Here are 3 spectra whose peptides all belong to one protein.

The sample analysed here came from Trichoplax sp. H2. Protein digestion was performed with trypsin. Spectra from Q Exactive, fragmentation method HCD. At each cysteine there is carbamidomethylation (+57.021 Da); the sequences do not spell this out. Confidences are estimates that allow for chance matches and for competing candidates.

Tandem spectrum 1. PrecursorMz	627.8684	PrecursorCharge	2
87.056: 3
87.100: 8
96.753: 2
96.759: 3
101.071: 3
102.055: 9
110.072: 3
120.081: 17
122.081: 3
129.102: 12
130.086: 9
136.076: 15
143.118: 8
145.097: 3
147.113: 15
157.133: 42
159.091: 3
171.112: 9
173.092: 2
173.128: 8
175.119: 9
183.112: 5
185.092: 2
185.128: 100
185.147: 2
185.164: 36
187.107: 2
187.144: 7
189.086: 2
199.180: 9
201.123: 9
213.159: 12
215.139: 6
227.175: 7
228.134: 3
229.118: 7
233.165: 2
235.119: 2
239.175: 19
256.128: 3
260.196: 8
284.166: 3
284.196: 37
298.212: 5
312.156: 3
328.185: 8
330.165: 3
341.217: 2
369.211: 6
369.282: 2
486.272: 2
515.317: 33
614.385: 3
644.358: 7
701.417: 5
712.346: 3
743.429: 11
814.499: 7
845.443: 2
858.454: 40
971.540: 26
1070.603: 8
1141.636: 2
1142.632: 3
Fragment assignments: 185.128 b2+, 157.133 a2+, 858.454 y8+, 284.196 b3+, 185.164 int. VI-CO, 515.317 y5+, 971.540 y9+, 147.113 y1+, 129.102 y1-H2O+, 213.159 int. VI, 743.429 y7+, 201.123 int. ID-CO, 130.086 y1-NH3+, 102.055 imm. E, 171.112 int. AV, 260.196 y2+, 328.185 int. VID, 1070.603 y10+, 143.118 int. AV-CO, 229.118 int. ID, 644.358 y6+, 369.211 int. PSAL, 256.128 int. PSA, 185.092 int. PS, 486.272 y9++, 1141.636 y11+
Shortlist:
- IAVIDVEPSALK (99%)

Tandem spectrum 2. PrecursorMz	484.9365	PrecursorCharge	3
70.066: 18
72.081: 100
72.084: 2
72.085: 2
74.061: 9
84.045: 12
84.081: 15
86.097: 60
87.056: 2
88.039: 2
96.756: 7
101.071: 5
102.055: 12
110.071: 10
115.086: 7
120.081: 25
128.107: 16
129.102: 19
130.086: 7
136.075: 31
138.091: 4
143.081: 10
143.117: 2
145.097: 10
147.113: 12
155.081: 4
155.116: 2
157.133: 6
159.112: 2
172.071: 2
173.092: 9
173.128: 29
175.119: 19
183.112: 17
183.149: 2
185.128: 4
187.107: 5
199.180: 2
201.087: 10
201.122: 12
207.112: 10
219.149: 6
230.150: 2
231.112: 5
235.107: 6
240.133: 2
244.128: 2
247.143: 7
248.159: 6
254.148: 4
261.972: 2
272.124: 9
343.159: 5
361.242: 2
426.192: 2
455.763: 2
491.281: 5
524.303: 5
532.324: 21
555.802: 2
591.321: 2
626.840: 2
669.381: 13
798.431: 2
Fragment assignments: 72.081 imm. V, 86.097 imm. L/I, 173.128 a2+, 120.081 imm. F, 532.324 y4+, 175.119 y1+, 70.066 imm. P, 183.112 b2-H2O+, 669.381 y5+, 102.055 imm. E, 201.122 b2+, 84.045 imm. E-H2O, 110.071 imm. H, 143.081 int. AA, 201.087 int. AE, 145.097 int. TA-CO, 74.061 imm. T, 272.124 int. AAE, 173.092 int. TA, 115.086 int. AA-CO, 157.133 int. AL-CO, 491.281 y8++, 343.159 int. AAEA, 101.071 imm. Q, 254.148 b3-H2O+, 185.128 int. AL, 155.081 int. TA-H2O, 591.321 y10++, 555.802 y9++, 626.840 y11++, 244.128 int. TAA, 455.763 y7++
Shortlist:
- VTAAEALQHPFIR (99%)

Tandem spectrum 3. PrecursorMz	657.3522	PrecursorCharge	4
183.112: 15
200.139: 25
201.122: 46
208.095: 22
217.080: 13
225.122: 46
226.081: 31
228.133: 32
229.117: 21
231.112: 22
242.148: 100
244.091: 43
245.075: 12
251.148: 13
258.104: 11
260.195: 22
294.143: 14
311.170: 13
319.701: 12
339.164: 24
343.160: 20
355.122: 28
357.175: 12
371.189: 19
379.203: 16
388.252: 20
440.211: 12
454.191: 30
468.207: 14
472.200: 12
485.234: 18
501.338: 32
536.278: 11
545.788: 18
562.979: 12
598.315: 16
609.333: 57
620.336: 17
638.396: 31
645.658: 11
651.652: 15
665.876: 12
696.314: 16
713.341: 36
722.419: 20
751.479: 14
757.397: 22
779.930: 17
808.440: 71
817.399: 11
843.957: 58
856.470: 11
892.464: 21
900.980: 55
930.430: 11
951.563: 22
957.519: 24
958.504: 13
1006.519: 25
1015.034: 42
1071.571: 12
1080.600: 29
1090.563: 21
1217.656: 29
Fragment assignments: 242.148 b2+, 808.440 y14++, 843.957 y15++, 609.333 y10++, 900.980 y16++, 225.122 b2-NH3+, 201.122 int. LD-CO, 244.091 int. EN, 1015.034 y18++, 713.341 b6+, 501.338 y4+, 228.133 int. NL, 226.081 int. EN-H2O, 638.396 y5+, 1080.600 y9+, 1217.656 y10+, 200.139 int. NL-CO, 1006.519 y18-NH3++, 957.519 y17++, 339.164 int. ENL-H2O, 951.563 y8+, 260.195 y2+, 892.464 y16-NH3++, 229.117 int. LD, 722.419 y12++, 388.252 y3+, 343.160 int. NLD, 371.189 b3+, 485.234 b4+, 779.930 y13++, 696.314 b6-NH3+, 598.315 b5+, 751.479 y6+, 468.207 b4-NH3+, 251.148 int. LH, 357.175 int. ENL, 472.200 int. ENLD, 665.876 y11++, 562.979 y15+++, 319.701 y5++, 1071.571 y19++
Shortlist:
- LQENLDLNAGDLLHEAEIHLQLK (99%)

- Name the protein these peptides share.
  Peripheral plasma membrane protein CASK-like (TRIADDRAFT_55243, B3RUD3, Trichoplax adhaerens).

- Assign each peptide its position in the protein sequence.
  LQENLDLNAGDLLHEAEIHLQLK (65-87), VTAAEALQHPFIR (282-294), IAVIDVEPSALK (794-805).

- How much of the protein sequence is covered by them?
  48 of the 900 residues, or 5%.